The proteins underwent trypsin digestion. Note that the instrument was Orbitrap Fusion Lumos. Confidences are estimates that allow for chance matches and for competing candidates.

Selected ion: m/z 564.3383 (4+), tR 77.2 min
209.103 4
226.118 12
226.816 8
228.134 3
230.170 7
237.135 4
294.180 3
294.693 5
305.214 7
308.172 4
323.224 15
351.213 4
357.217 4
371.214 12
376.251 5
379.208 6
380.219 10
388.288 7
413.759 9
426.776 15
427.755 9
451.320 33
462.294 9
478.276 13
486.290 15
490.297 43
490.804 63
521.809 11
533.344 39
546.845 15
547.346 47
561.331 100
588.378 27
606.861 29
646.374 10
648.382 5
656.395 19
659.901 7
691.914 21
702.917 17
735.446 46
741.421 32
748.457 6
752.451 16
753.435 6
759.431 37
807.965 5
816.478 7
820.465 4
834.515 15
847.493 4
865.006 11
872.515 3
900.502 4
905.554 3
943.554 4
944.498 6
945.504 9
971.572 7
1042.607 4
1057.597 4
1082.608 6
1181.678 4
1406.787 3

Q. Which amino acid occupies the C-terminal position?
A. Lysine (K).

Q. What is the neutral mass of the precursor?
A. With 1.00728 as the proton mass, (m/z − 1.00728) × 4 = 2253.324 Da.

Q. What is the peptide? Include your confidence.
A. [TMTpro]-AGGAPTLAVGIAHVFHK[TMTpro]
Confidence in the match: 99%

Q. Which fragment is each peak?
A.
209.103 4 internal AH
226.118 12 internal GAP
226.816 8 n/a
228.134 3 internal AVG
230.170 7 n/a
237.135 4 internal HV
294.180 3 n/a
294.693 5 y2++
305.214 7 cleaved tag
308.172 4 internal AHV
323.224 15 n/a
351.213 4 n/a
357.217 4 n/a
371.214 12 n/a
376.251 5 b1
379.208 6 internal GIAH
380.219 10 n/a
388.288 7 n/a
413.759 9 n/a
426.776 15 n/a
427.755 9 n/a
451.320 33 y1
462.294 9 a3
478.276 13 n/a
486.290 15 y5++
490.297 43 b3
490.804 63 n/a
521.809 11 y6++
533.344 39 n/a
546.845 15 n/a
547.346 47 n/a
561.331 100 b4
588.378 27 y2
606.861 29 y8++
646.374 10 n/a
648.382 5 n/a
656.395 19 y9++
659.901 7 n/a
691.914 21 y10++
702.917 17 n/a
735.446 46 y3
741.421 32 b6-H2O
748.457 6 y11++
752.451 16 n/a
753.435 6 n/a
759.431 37 b6
807.965 5 n/a
816.478 7 n/a
820.465 4 n/a
834.515 15 y4
847.493 4 n/a
865.006 11 n/a
872.515 3 b7
900.502 4 n/a
905.554 3 n/a
943.554 4 b8
944.498 6 n/a
945.504 9 n/a
971.572 7 y5
1042.607 4 n/a
1057.597 4 n/a
1082.608 6 n/a
1181.678 4 n/a
1406.787 3 n/a

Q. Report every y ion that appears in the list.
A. y1, y2, y3, y4, y5, y6, y8, y9, y10 and y11.

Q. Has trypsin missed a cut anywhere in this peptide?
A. There are none.

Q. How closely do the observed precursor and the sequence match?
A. Calculated m/z: 564.3384; error: -0.1 ppm.